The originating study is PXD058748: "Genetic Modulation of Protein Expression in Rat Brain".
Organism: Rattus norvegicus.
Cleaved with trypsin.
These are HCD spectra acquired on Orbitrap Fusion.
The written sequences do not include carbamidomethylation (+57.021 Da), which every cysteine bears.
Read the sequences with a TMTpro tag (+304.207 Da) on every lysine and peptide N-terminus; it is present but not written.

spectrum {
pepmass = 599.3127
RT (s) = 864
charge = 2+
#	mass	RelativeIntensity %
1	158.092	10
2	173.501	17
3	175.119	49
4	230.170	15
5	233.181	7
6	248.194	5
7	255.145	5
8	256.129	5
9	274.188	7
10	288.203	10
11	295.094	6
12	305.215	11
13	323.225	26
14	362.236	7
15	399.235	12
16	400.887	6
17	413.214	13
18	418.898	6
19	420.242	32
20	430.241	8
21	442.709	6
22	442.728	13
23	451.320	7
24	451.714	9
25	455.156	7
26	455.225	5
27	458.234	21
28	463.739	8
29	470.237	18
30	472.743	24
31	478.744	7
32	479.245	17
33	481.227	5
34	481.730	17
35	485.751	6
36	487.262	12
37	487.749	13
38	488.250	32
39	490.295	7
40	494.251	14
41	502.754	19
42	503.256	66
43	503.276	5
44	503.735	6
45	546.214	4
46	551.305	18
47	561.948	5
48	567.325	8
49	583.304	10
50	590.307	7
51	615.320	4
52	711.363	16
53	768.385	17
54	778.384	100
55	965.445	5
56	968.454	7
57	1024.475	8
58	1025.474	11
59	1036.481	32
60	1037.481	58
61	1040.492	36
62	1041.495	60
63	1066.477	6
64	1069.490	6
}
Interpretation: DYQGPGTR
Confidence in the match: 98%
Error: -0.2 ppm
Share of listed intensity explained: 31%
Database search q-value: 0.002
Protein match: dual-specificity kinase (Dyrk1b, A0A8I5ZP97)
Position in protein: 453-460
Precursor neutral mass: 1196.611 Da
Residues the ladder does not order: P5-T7
Labelled peaks: 158.092 = y1-NH3, 175.119 = y1, 256.129 = internal-PGT, 305.215 = cleaved tag, 413.214 = y4-NH3, 420.242 = b1, 430.241 = y4, 470.237 = y5-NH3, 487.262 = y5, 583.304 = b2, 590.307 = precursor-H2O++, 615.320 = y6, 711.363 = b3, 768.385 = b4, 778.384 = y7